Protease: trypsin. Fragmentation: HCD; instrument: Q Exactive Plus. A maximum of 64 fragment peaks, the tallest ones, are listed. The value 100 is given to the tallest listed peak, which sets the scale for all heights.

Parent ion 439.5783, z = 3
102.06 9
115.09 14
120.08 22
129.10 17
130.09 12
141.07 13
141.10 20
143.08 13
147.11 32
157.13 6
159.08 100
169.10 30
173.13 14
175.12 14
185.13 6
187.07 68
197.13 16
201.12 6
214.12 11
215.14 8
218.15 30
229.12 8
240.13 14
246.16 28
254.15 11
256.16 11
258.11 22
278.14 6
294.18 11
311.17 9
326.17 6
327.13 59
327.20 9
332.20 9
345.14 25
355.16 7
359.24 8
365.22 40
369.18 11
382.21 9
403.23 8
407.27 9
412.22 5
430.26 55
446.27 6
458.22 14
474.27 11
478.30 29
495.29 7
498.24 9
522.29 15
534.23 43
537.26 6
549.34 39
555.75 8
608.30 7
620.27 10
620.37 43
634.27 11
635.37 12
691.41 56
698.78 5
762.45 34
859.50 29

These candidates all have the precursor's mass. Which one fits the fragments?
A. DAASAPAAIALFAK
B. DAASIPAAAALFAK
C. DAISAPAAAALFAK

Which one? B, DAASIPAAAALFAK.

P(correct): 99%
Marked peaks: [(147.11, "y1"), (218.15, "y2"), (365.22, "y3"), (478.30, "y4"), (549.34, "y5"), (620.37, "y6"), (691.41, "y7"), (762.45, "y8"), (859.50, "y9"), (430.26, "y9++"), (187.07, "b2"), (258.11, "b3"), (345.14, "b4"), (458.22, "b5"), (129.10, "y1-H2O"), (130.09, "y1-NH3"), (201.12, "y2-NH3"), (327.13, "b4-H2O"), (537.26, "b6-H2O"), (608.30, "b7-H2O"), (159.08, "a2"), (115.09, "int(AA-CO)"), (141.10, "int(PA-CO)"), (143.08, "int(AA)"), (157.13, "int(AL-CO)"), (169.10, "int(PA)"), (185.13, "int(AL)"), (214.12, "int(AAA)"), (240.13, "int(PAA)"), (256.16, "int(AAL)"), (311.17, "int(PAAA)"), (332.20, "int(ALF)"), (382.21, "int(PAAAA)"), (403.23, "int(AALF)"), (495.29, "int(PAAAAL)"), (120.08, "immonium F")]